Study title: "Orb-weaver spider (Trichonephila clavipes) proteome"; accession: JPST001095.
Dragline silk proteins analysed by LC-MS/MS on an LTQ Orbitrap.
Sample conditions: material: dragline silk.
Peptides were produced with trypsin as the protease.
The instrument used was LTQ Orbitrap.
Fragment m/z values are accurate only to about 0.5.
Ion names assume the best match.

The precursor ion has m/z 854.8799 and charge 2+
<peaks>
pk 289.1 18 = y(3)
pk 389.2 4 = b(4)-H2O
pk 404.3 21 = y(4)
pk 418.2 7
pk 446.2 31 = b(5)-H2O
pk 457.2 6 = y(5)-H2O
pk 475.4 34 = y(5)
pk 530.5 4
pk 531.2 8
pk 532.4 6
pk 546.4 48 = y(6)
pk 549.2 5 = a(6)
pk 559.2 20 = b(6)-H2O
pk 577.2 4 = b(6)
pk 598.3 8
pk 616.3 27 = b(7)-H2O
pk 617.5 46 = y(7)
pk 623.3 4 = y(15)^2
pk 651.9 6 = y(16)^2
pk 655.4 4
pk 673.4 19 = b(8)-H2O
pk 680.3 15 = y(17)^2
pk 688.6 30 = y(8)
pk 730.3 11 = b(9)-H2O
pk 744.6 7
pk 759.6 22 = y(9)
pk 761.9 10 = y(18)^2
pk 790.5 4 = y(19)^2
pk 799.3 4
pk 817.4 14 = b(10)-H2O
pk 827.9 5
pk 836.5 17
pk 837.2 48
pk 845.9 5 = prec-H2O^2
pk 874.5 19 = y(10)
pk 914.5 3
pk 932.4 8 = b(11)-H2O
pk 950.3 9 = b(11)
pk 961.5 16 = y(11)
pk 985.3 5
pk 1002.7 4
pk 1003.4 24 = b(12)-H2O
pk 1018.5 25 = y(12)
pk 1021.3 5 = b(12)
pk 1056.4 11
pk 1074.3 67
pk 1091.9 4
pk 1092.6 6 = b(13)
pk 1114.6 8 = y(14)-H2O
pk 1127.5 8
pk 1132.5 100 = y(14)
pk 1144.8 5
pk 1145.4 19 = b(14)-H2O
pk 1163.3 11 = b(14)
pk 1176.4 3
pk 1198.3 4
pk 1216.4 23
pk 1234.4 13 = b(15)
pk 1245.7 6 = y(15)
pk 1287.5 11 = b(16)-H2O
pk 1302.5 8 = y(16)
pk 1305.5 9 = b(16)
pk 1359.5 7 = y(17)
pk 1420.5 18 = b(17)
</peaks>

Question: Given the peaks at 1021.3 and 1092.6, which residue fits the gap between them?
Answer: That is a gap of 71.3, so it matches alanine (A) (residue mass 71.0).

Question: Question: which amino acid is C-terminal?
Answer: The residue is arginine (R).

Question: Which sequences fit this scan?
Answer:
#1 EGYGGLGGGSDAAAAADGGR (prob. 0.99)